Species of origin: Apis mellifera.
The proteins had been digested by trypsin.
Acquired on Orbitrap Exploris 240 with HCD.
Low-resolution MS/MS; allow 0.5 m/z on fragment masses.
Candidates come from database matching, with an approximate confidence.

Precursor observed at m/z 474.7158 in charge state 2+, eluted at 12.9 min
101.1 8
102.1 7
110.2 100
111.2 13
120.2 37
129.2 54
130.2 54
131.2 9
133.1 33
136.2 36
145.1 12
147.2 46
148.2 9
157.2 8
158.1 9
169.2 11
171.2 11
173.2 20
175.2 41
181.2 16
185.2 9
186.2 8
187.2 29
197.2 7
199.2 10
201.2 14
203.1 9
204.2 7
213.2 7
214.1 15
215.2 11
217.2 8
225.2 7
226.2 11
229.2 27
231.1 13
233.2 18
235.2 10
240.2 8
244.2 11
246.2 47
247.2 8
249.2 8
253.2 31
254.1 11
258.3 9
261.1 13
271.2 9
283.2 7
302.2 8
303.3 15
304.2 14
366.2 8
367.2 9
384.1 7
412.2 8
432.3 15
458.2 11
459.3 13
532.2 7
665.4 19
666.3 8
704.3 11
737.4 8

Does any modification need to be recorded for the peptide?
No, nothing to report.

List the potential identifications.
* HDMFDGVK [98%]

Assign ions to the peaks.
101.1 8 unknown
102.1 7 unknown
110.2 100 unknown
111.2 13 unknown
120.2 37 F immonium
129.2 54 y1-H2O
130.2 54 unknown
131.2 9 unknown
133.1 33 unknown
136.2 36 unknown
145.1 12 unknown
147.2 46 y1
148.2 9 unknown
157.2 8 unknown
158.1 9 unknown
169.2 11 unknown
171.2 11 unknown
173.2 20 unknown
175.2 41 unknown
181.2 16 unknown
185.2 9 unknown
186.2 8 unknown
187.2 29 unknown
197.2 7 unknown
199.2 10 unknown
201.2 14 unknown
203.1 9 unknown
204.2 7 unknown
213.2 7 unknown
214.1 15 unknown
215.2 11 unknown
217.2 8 unknown
225.2 7 a2
226.2 11 unknown
229.2 27 y2-NH3
231.1 13 unknown
233.2 18 unknown
235.2 10 b2-H2O
240.2 8 unknown
244.2 11 unknown
246.2 47 y2
247.2 8 unknown
249.2 8 unknown
253.2 31 b2
254.1 11 unknown
258.3 9 unknown
261.1 13 unknown
271.2 9 unknown
283.2 7 y5^2
302.2 8 unknown
303.3 15 y3
304.2 14 unknown
366.2 8 b3-H2O
367.2 9 unknown
384.1 7 b3
412.2 8 unknown
432.3 15 unknown
458.2 11 unknown
459.3 13 unknown
532.2 7 unknown
665.4 19 unknown
666.3 8 unknown
704.3 11 unknown
737.4 8 unknown

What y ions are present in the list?
y1, y2, y3 and y5.

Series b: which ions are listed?
b2 and b3.